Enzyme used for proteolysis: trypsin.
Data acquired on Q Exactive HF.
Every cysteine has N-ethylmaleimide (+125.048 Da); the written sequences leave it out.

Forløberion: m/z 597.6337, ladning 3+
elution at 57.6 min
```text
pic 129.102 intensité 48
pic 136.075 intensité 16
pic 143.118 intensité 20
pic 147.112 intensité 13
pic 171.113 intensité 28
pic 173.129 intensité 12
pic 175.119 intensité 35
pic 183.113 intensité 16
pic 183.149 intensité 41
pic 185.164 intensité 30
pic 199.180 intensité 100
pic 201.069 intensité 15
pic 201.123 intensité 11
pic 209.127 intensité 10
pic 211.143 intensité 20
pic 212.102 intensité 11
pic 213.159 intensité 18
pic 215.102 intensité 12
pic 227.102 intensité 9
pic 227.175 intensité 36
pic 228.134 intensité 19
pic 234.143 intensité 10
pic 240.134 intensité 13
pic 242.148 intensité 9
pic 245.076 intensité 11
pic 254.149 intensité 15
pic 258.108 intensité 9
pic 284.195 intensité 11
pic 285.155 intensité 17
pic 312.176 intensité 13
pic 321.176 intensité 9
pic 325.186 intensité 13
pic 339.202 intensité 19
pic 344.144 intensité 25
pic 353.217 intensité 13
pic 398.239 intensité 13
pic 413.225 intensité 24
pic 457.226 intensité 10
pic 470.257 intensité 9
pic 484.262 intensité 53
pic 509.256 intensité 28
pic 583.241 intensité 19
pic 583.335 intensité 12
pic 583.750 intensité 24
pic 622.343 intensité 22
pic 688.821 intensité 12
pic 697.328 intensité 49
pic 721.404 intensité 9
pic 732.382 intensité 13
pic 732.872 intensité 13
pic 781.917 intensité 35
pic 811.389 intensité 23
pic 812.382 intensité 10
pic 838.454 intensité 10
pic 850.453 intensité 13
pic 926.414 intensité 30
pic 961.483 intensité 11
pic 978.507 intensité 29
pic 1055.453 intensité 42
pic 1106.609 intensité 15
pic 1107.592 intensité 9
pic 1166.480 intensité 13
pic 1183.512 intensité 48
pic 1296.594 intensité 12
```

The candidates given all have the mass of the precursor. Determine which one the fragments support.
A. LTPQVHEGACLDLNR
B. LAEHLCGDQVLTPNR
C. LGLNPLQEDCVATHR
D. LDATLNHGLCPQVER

C - LGLNPLQEDCVATHR.

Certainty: high
Assignments: 143.118 a2, 171.113 b2, 175.119 y1, 284.195 b3, 285.155 GLN internal, 312.176 y2, 325.186 LNP internal, 339.202 PLQ internal, 398.239 b4, 413.225 y3, 484.262 y4, 583.335 y5, 583.750 y9-NH3²⁺, 688.821 y11-NH3²⁺, 697.328 y11²⁺, 811.389 y6, 926.414 y7, 1055.453 y8, 1166.480 y9-NH3, 1183.512 y9, 1296.594 y10
Likely also present: IIVDELKQEVISTSSK/3 at m/z 597.00, with 147.112 y1, 227.175 b2, 234.143 y2, 321.176 y3, 509.256 y5, 622.343 y6, 721.404 y7, 850.453 y8, 978.507 y9, 1106.609 y10